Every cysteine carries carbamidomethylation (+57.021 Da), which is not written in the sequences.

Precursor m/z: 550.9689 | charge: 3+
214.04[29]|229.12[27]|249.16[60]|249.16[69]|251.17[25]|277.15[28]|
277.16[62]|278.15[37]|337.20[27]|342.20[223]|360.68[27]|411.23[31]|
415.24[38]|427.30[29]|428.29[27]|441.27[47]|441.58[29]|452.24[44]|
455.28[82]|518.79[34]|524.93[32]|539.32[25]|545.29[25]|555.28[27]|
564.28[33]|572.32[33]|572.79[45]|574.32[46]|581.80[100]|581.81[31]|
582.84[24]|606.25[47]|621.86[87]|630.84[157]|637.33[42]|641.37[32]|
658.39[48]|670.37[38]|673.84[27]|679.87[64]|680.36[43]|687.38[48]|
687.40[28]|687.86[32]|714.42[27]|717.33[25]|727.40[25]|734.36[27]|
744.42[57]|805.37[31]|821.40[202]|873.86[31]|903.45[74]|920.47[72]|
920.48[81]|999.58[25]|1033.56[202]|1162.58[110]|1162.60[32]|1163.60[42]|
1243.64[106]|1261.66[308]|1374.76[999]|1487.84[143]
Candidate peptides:
#1 YLETLKNSSNVNIR - 0.50
#2 something else - 0.50
Peaks accounted for: y4 2+ at 251.17, y8 at 903.45, y8 2+ at 452.24, y12 at 1374.76, y12 2+ at 687.86, y13 at 1487.84, y13 2+ at 744.42, b2 at 277.16, b12-NH3 2+ at 673.84, a2 at 249.16, prec-NH3 3+ at 545.29

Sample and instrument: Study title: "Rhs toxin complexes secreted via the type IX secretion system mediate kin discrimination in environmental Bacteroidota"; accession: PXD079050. The sample is from Chryseobacterium nematophagum. Conditions of this sample: material: culture supernatant (secreted proteins); genotype: wild type; time: overnight culture; extract: TCA precipitation. Digestion was done with trypsin. These spectra were measured on timsTOF HT.